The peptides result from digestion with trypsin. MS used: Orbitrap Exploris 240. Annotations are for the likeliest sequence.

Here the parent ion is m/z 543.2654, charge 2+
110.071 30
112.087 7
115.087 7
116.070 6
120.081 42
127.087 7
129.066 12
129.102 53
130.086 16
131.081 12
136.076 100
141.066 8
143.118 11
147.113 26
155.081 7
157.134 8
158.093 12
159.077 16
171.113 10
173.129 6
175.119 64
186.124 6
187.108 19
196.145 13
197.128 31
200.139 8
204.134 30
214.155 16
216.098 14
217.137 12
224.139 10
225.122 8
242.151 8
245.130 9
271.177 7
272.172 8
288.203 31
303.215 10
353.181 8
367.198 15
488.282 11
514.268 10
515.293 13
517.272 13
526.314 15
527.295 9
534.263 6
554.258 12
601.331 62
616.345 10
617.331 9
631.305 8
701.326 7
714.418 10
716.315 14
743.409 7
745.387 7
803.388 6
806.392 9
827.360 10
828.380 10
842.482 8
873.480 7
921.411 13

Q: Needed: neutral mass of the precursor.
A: Applying (m/z − 1.00728) × 2 yields 1084.516 Da.

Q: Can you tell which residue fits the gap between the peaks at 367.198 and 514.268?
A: The peaks are 147.070 apart, matching phenylalanine (F) with residue mass 147.068.

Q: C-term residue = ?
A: Residue: lysine (K).

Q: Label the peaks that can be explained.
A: 120.081 [imm F], 129.102 [y(1)-H2O], 130.086 [y(1)-NH3], 136.076 [imm Y], 147.113 [y(1)], 186.124 [y(2)-H2O], 187.108 [y(2)-NH3], 204.134 [y(2)], 214.155 [a(2)], 224.139 [b(2)-H2O], 225.122 [b(2)-NH3], 242.151 [b(2)], 353.181 [b(3)-NH3], 367.198 [y(3)], 514.268 [y(4)], 534.263 [parent-H2O++], 554.258 [b(5)-H2O], 701.326 [b(6)-H2O], 827.360 [y(7)-NH3], 921.411 [b(8)-H2O]

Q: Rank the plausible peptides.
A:
1. QLQSDFYGK (99%)

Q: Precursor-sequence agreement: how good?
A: From the calculated m/z, 543.2667, an error of -2.5 ppm follows.

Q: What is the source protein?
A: Early endosome antigen 1 (EEA1, G1SWY6), residues 942 to 950.

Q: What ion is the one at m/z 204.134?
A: m/z 204.134 is identified as y(2), representing the last 2 residues (GK), charge 1+.

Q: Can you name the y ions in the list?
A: y1, y2, y3 and y4.